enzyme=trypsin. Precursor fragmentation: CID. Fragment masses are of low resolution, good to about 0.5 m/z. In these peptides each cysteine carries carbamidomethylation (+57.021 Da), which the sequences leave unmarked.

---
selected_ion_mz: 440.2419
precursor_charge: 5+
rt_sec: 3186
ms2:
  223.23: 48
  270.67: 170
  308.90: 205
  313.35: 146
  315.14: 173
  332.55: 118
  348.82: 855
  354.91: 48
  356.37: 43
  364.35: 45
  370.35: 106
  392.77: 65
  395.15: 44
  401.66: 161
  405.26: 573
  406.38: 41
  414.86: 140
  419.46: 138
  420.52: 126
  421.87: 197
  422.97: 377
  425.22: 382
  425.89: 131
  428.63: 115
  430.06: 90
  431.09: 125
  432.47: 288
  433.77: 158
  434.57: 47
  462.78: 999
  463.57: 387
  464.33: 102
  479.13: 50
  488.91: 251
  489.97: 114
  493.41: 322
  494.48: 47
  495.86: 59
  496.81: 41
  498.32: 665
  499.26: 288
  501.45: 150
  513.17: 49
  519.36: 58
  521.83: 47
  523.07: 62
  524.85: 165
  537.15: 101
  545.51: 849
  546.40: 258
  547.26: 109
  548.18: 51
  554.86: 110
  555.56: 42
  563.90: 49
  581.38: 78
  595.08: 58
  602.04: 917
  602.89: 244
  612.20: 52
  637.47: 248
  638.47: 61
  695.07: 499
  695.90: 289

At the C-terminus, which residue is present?
R = arginine.

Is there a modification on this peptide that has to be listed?
No modifications to list.

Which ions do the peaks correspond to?
ion	m/z
y_5++ or a_3	313.35
y_6++	348.82
y_7++	405.26
y_8++	462.78
b_8++	488.91
y_9++	498.32
b_9++	545.51
y_10++	554.86
b_10++	602.04
b_11++	637.47
b_12++	695.07

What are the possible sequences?
NLLNRHEVILADIASHEPR (prob. 99%)

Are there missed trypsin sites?
1 (after R5).

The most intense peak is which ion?
Assignment for m/z 462.78: y_8++, i.e. the last 8 residues (DIASHEPR), charge 2+.

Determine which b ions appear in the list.
b8, b9, b10, b11 and b12.